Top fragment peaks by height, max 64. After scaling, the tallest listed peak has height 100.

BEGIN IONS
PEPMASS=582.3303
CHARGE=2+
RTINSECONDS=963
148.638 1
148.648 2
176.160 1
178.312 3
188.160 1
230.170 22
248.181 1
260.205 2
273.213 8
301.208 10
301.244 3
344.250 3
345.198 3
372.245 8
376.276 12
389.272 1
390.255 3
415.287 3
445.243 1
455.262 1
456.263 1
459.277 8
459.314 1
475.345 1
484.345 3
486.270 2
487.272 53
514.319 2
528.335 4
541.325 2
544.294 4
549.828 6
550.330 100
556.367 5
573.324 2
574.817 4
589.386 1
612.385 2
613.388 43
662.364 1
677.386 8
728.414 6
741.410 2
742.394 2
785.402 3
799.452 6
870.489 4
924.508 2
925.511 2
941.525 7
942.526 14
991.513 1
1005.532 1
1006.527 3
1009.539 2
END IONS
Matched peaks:
y1 +K[TMT6plex]	376.28
y4 +GPM[Oxidation]	677.39
b1 +[TMT6plex]-A	301.21
b2 +A	372.25
b3 +N[Deamidated]	487.27
b4 +G	544.29
y2-CH4SO	459.31
y3-CH4SO	556.37
y4-CH4SO	613.39
y5-CH4SO	728.41
y6-CH4SO	799.45
a1	273.21
a2	344.25
a3	459.28
p-CH4SO++	550.33
p-H2O++	573.32
cleaved tag	230.17
Call: [TMT6plex]-AAN[Deamidated]GPM[Oxidation]K[TMT6plex] (0.95)
Modified residues: a TMT 6/10/11-plex tag on the N-terminus, deamidation on N3, oxidation on M6 and a TMT 6/10/11-plex tag on K7
Calculated mass: 1162.6422 Da
Error: +3.3 ppm
Bond coverage: 5 of 6
Neutral mass: 1162.646 Da
Residues the ladder does not order: P5-M6

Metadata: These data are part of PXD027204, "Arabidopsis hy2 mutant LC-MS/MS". The sample originates from Arabidopsis thaliana. Recorded for this sample: strain: Col-4; material: seedlings; genotype: wild type; medium: half-strength Murashige and Skoog, 1% sucrose, agar; fraction: 5. Enzymatic digestion was performed using trypsin. MS/MS on Orbitrap Fusion Lumos, fragmentation by HCD.